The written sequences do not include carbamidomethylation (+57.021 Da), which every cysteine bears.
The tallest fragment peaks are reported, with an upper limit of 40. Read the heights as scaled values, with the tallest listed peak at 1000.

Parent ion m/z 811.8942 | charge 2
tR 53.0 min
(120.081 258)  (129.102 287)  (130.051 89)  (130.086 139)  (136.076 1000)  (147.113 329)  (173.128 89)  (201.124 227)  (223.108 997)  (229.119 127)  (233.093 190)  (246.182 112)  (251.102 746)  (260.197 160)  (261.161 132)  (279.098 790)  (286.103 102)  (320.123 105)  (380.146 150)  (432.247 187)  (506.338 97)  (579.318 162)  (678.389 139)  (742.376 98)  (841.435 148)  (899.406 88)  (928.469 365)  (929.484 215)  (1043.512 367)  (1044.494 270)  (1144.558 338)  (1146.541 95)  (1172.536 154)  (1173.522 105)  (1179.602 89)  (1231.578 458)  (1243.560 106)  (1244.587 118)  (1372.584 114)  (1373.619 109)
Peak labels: [(147.113, "y1+ +K"), (246.182, "y2+ +V"), (506.338, "y4+ +FL"), (678.389, "y6+ +GD"), (841.435, "y7+ +Y"), (928.469, "y8+ +S"), (1043.512, "y9+ +D"), (1144.558, "y10+ +T"), (1231.578, "y11+ +S"), (279.098, "b2+ +YD"), (129.102, "y1-H2O+"), (130.086, "y1-NH3+"), (251.102, "a2+"), (173.128, "internal LS-CO"), (201.124, "internal LS"), (229.119, "internal DL"), (261.161, "internal FL"), (320.123, "internal GDF"), (120.081, "imm. F"), (136.076, "imm. Y")]
Possible sequences:
1) YDLSTDSYGDFLVK, probability 0.90
Mass error: +14.0 ppm; Matched intensity: 63%; Bonds covered: 10 of 13; Precursor neutral mass: 1621.774 Da; Order taken from the database: Y1-D2, G9-D10, F11-L12

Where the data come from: Recorded for this sample: organism: Turritopsis sp; material: early stolon; treatment: mechanical injury. Digestion enzyme: trypsin. Fragmentation by HCD; spectra measured on LTQ Orbitrap.